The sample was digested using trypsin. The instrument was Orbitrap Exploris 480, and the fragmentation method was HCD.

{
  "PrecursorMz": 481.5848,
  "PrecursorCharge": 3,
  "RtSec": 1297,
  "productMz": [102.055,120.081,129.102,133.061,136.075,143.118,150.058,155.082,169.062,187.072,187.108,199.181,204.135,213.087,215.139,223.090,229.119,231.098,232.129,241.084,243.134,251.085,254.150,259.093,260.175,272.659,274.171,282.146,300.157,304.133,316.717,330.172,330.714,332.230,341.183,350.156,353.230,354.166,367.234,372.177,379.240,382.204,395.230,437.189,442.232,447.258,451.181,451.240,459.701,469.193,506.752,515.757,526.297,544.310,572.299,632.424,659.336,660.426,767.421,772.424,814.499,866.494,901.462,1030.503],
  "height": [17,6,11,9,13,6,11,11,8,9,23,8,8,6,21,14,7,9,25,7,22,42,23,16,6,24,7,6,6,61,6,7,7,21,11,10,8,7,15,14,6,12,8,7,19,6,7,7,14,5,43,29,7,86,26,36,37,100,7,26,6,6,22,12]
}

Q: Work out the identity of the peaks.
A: 204.135 (y2); 332.230 (y3); 447.258 (y4); 544.310 (y5); 272.659 (y5 2+); 659.336 (y6); 330.172 (y6 2+); 772.424 (y7); 901.462 (y8); 451.240 (y8 2+); 1030.503 (y9); 515.757 (y9 2+); 572.299 (y10 2+); 187.072 (b2); 300.157 (b3); 129.102 (y1-H2O); 187.108 (y2-NH3); 526.297 (y5-H2O); 442.232 (y8-H2O 2+); 506.752 (y9-H2O 2+); 169.062 (b2-H2O); 282.146 (b3-H2O); 395.230 (b4-H2O); 102.055 (a1); 213.087 (int DP); 215.139 (int IE-CO); 229.119 (int ID); 231.098 (int EE-CO); 241.084 (int EE-H2O); 243.134 (int IE); 259.093 (int EE); 341.183 (int PDK); 354.166 (int IEE-H2O); 372.177 (int IEE)

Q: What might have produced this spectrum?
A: EGIIEEIDPDKGK
Probability: 0.99